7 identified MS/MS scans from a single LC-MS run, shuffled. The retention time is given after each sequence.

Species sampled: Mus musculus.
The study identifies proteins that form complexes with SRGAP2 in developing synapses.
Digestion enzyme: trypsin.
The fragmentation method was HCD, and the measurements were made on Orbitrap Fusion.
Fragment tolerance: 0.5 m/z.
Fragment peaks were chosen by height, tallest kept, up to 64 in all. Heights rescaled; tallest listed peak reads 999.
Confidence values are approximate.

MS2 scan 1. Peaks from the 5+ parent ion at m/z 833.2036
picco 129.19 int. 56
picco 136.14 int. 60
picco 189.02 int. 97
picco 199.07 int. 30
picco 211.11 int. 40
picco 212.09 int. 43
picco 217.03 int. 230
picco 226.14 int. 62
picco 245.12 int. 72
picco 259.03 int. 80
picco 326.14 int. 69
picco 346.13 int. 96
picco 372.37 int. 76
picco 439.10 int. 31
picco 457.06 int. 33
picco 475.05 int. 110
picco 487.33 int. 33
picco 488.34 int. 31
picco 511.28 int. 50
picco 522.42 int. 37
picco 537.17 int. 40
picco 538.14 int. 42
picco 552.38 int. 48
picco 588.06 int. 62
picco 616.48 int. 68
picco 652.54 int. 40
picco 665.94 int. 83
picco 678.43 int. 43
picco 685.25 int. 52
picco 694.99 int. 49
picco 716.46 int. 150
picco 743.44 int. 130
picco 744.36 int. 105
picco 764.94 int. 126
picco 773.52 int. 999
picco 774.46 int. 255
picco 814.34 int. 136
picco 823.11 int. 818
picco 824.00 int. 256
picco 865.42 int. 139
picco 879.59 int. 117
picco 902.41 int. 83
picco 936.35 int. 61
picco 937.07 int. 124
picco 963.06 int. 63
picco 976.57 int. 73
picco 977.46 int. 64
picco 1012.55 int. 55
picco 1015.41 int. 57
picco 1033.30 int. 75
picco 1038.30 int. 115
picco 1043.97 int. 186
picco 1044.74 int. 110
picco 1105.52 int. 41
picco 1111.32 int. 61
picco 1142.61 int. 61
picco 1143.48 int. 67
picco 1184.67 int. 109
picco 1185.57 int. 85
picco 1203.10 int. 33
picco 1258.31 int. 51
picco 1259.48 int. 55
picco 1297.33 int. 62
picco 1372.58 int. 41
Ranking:
  SEEELDESNPFYEPKPTSPNNLVNTVQEGETERRVK (high, 99%)
Annotation:
ion	m/z
Imm-Y	136.14
a2	189.02
b2-H2O	199.07
b2	217.03
b3	346.13
b4-H2O	457.06
b4	475.05
y9²⁺	552.38
b5	588.06
y10²⁺	616.48
y11²⁺	665.94
b6-H2O	685.25
y12²⁺	716.46
y13²⁺	773.52
b7-H2O	814.34
y14²⁺	823.11
y23³⁺	865.42
y15²⁺	879.59
b9-H2O	1015.41
b9	1033.30
y27³⁺	1043.97
y21²⁺	1184.67
b21²⁺	1203.10
y23²⁺	1297.33
Elution time: 52.8 minutes

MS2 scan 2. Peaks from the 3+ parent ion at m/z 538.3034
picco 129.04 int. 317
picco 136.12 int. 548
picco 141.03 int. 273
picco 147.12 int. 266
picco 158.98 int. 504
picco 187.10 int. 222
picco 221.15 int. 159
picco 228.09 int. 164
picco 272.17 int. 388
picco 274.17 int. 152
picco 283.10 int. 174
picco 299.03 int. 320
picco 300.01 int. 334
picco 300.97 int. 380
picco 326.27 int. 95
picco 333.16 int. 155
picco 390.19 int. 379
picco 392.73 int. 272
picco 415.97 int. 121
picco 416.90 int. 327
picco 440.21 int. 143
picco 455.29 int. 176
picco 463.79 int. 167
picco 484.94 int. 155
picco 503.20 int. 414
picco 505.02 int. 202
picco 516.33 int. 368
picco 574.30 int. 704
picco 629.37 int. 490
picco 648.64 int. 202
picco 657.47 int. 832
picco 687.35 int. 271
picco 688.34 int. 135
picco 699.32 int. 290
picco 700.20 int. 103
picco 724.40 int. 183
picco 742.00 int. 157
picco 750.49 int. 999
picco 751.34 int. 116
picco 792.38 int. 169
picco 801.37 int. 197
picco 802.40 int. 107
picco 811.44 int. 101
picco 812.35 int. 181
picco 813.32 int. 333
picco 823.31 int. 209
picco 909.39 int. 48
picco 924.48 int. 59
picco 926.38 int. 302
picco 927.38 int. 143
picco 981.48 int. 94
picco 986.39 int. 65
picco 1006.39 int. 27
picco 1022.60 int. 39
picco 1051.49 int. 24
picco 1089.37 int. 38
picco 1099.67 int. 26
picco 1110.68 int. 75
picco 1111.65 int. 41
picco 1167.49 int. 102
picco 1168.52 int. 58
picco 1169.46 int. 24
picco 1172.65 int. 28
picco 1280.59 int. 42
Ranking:
  LWDRQINIALGWK (high, 99%)
Annotation:
ion	m/z
y1-H2O	129.04
y1	147.12
Imm-W	158.98
a2	272.17
b2-NH3	283.10
b2	300.01
y2	333.16
y3	390.19
b7²⁺	463.79
y4	503.20
y5	574.30
y11²⁺	657.47
y6	687.35
y6+i	688.34
b5	699.32
b5+i	700.20
y12²⁺	750.49
y7	801.37
y7+i	802.40
b6	812.35
b7-NH3	909.39
b7	926.38
b7+i	927.38
b8-NH3	1022.60
b9	1110.68
b9+i	1111.65
b11	1280.59
Elution time: 69.0 minutes

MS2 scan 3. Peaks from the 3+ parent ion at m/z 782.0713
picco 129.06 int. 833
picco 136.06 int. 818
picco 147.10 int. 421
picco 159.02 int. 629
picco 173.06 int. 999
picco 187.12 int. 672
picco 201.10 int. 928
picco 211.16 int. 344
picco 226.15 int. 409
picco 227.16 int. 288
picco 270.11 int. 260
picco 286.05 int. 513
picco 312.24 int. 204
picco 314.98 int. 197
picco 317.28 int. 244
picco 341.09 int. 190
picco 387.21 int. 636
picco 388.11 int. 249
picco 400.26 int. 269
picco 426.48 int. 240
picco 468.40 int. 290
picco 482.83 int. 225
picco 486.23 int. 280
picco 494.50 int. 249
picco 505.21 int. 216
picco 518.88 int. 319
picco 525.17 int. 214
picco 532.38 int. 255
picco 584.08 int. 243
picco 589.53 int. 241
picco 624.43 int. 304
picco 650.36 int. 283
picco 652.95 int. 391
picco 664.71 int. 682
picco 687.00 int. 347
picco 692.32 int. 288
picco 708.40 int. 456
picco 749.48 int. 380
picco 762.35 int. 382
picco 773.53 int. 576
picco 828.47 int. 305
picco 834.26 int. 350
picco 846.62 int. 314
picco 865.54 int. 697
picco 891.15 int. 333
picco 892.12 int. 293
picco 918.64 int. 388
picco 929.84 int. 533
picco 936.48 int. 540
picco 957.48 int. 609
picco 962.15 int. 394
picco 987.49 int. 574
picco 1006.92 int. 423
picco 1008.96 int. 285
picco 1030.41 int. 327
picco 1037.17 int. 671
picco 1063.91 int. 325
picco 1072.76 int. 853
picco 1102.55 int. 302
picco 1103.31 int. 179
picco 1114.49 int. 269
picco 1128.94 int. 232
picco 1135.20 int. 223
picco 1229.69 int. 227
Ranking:
  SLADVESQVSVQNQEKDAVLGK (high, 99%)
Annotation:
ion	m/z
y1-H2O	129.06
y1	147.10
a2	173.06
b2	201.10
y3	317.28
b4	387.21
b5	486.23
y9²⁺	494.50
y12²⁺	664.71
y13²⁺	708.40
y16²⁺	865.54
y17²⁺ or b17²⁺	929.84
y9	987.49
y19²⁺	1037.17
y20²⁺	1072.76
y21²⁺	1128.94
y11	1229.69
Elution time: 49.3 minutes

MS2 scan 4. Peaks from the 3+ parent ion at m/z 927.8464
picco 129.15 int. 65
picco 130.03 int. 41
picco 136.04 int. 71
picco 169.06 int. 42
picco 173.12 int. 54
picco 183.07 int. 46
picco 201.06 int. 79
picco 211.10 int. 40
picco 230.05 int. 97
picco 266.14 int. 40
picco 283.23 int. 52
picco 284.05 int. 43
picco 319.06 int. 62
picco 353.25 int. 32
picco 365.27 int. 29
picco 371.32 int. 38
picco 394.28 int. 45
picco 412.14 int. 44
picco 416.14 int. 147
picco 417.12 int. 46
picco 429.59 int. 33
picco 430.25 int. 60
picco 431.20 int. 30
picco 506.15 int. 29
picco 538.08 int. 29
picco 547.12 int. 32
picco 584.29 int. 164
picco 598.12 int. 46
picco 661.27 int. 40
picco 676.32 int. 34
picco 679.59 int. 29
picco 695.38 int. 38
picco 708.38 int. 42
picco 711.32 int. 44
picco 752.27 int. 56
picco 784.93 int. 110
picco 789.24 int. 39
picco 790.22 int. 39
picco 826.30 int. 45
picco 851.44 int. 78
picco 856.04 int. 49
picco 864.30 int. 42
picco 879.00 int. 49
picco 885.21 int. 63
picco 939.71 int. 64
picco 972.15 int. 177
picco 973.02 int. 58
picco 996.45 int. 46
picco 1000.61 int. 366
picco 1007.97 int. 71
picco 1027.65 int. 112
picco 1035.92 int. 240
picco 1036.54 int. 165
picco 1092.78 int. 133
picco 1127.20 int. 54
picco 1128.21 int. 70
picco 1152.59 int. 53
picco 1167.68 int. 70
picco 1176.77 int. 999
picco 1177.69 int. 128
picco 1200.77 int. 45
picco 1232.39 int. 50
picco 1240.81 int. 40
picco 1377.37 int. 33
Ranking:
  LSTQPALAGPGAAPRAEASPIIQPAPATK (high, 99%)
Annotation:
ion	m/z
y1-H2O	129.15
a2	173.12
b2-H2O	183.07
b2	201.06
y2-H2O	230.05
y3	319.06
b4-H2O	412.14
y4	416.14
y4+i	417.12
b4	430.25
y6	584.29
b7	711.32
y25³⁺	784.93
y20²⁺	972.15
y21²⁺	1000.61
b22²⁺ or y22²⁺	1035.92
y23²⁺	1092.78
y24²⁺	1128.21
y25²⁺	1176.77
y26²⁺	1240.81
Elution time: 48.9 minutes

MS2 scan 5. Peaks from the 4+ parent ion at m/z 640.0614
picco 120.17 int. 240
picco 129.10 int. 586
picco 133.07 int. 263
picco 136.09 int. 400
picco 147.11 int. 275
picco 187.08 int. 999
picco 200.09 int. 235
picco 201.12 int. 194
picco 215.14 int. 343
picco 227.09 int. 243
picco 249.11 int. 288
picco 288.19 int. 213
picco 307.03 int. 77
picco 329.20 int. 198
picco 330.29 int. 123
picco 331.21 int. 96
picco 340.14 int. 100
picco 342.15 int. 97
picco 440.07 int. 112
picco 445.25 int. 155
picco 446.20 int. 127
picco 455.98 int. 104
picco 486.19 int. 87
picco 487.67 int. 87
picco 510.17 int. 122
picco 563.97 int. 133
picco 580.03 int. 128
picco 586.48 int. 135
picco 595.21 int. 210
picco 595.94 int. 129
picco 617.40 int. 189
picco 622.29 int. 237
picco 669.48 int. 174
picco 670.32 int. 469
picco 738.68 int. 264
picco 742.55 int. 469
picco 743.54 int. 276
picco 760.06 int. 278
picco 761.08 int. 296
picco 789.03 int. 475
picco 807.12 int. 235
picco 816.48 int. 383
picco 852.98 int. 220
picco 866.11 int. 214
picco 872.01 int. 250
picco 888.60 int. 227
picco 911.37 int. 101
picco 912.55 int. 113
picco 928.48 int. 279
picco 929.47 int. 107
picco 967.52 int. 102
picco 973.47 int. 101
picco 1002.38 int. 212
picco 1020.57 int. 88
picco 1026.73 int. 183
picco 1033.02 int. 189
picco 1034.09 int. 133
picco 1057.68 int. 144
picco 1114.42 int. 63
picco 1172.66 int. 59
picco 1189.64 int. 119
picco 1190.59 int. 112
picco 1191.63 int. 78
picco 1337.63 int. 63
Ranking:
  TLNPEFNEEFFYDIKHSDLAK (high, 99%)
Annotation:
ion	m/z
Imm-F	120.17
y1-H2O	129.10
Imm-Y	136.09
y1	147.11
a2	187.08
y2-H2O	200.09
b2	215.14
b3	329.20
y10-H2O²⁺	586.48
y10²⁺	595.21
y6	670.32
y12²⁺	742.55
y13²⁺	807.12
b7	816.48
y8	911.37
y15²⁺ or b8-NH3	928.48
y16²⁺	1002.38
y9	1026.73
b18²⁺	1114.42
y10	1189.64
y10+i	1190.59
Elution time: 69.0 minutes

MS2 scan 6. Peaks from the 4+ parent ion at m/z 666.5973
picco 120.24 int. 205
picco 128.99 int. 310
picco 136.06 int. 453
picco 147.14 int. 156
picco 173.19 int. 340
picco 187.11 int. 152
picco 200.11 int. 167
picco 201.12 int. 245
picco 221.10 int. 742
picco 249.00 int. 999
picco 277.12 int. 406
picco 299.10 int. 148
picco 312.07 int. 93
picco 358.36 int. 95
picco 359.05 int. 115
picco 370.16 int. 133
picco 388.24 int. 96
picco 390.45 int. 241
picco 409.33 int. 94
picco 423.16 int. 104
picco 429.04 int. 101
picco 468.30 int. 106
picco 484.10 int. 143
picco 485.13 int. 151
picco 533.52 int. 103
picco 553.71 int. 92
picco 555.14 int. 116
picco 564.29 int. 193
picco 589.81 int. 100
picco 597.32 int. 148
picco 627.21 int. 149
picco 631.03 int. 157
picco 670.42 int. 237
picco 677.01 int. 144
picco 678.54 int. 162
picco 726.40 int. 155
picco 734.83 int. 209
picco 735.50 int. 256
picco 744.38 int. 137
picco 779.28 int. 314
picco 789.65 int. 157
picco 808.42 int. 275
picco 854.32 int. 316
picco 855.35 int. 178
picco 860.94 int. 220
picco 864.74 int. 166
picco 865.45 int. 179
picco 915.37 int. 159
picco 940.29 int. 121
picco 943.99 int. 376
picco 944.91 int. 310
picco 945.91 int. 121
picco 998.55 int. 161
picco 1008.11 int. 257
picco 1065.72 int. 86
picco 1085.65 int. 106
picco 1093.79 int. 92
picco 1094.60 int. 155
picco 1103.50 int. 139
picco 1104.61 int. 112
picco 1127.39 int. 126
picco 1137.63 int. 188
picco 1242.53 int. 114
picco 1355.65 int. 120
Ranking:
  YILSGDGAGTLFIIDEKTGDIHATR (high, 99%)
Annotation:
ion	m/z
Imm-F	120.24
Imm-Y	136.06
a2	249.00
b2	277.12
y4	484.10
y10²⁺	564.29
y5	597.32
y12²⁺	678.54
y13²⁺	734.83
y14²⁺	808.42
y15²⁺	865.45
y16²⁺	915.37
y17²⁺	943.99
y9	998.55
y19²⁺	1008.11
y20²⁺	1065.72
y10	1127.39
y22²⁺	1137.63
y11	1242.53
y12	1355.65
Elution time: 69.0 minutes

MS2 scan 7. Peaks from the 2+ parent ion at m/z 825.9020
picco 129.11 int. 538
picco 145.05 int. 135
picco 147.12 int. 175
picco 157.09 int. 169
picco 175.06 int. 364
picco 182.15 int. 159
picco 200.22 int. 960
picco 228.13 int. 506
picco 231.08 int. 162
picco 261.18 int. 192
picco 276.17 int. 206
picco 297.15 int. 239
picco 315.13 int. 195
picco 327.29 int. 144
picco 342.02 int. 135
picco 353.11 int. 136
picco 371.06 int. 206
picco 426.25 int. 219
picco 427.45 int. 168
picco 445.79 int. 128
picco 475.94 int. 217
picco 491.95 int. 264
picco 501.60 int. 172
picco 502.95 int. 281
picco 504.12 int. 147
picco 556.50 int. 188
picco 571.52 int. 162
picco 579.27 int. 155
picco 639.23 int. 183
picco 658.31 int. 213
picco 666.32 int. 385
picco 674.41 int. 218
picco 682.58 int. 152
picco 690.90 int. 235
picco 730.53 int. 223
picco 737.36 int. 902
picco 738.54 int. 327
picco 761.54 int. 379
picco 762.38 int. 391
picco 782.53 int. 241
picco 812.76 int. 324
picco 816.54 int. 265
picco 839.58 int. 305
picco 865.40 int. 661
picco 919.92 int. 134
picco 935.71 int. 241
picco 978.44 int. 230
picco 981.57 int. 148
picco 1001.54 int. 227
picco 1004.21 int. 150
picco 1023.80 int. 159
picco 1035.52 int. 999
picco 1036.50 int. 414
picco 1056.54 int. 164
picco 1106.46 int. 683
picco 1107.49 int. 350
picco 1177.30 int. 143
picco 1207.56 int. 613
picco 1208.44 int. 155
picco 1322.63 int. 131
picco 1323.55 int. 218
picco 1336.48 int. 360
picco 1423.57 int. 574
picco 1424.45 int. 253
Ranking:
  NLSETAGLQASSSETR (high, 99%)
Annotation:
ion	m/z
y1-H2O	157.09
y1	175.06
a2	200.22
b2	228.13
y2	276.17
b3-H2O	297.15
b3	315.13
b4-H2O	426.25
y5	579.27
y6	666.32
y7	737.36
y7+i	738.54
y8	865.40
y9	978.44
y10	1035.52
y10+i	1036.50
y11	1106.46
y11+i	1107.49
y12	1207.56
y12+i	1208.44
y13	1336.48
y14	1423.57
y14+i	1424.45
Elution time: 20.0 minutes